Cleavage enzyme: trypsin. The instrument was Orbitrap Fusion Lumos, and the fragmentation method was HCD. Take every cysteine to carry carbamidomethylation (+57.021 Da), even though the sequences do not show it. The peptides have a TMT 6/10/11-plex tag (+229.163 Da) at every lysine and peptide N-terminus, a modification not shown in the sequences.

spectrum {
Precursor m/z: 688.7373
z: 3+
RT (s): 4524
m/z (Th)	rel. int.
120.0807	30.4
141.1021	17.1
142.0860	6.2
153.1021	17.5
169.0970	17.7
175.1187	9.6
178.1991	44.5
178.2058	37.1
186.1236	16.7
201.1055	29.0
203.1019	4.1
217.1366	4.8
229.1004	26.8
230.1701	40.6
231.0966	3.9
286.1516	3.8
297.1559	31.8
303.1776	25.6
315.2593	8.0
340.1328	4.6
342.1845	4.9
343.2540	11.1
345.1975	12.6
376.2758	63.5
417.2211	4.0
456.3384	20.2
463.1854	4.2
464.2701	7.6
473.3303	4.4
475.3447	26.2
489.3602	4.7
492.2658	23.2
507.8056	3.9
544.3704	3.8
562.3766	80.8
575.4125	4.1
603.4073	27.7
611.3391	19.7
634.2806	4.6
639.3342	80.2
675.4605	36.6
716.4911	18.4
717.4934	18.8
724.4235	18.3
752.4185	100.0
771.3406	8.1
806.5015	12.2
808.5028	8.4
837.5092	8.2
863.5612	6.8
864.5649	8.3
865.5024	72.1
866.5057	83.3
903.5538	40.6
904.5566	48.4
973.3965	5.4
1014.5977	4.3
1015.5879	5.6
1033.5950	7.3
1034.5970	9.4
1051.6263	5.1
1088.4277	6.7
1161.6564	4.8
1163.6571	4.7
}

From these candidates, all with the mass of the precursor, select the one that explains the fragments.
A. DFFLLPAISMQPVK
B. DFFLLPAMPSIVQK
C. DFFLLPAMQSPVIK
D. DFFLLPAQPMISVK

D, i.e. DFFLLPAQPMISVK. Count the b and y ions that match: 8 for A, 9 for B, 8 for C and 13 for D.

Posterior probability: 0.99
Fragment assignments:
F immonium	120.08
internal PA-CO	141.10
internal PA	169.10
internal PM-CO	201.11
internal PM	229.10
cleaved tag	230.17
internal PAQ	297.16
internal PMI	342.18
b1	345.20
y1	376.28
a2	464.27
y2	475.34
b2	492.27
y3-H2O	544.37
y3	562.38
a3	611.34
b3	639.33
y4	675.46
a4	724.42
b4	752.42
y5	806.50
a5	837.51
b5	865.50
y6	903.55
b7-H2O	1015.59
b7	1033.60
b7 M+1	1034.60
b8	1161.66
Probably mixed in: ILFIFIDSDHTDNQR (3+, m/z 688.36): y1 175.12, y2 303.18, y3 417.22, b2 456.34, b3 603.41, b4 716.49, b5 863.56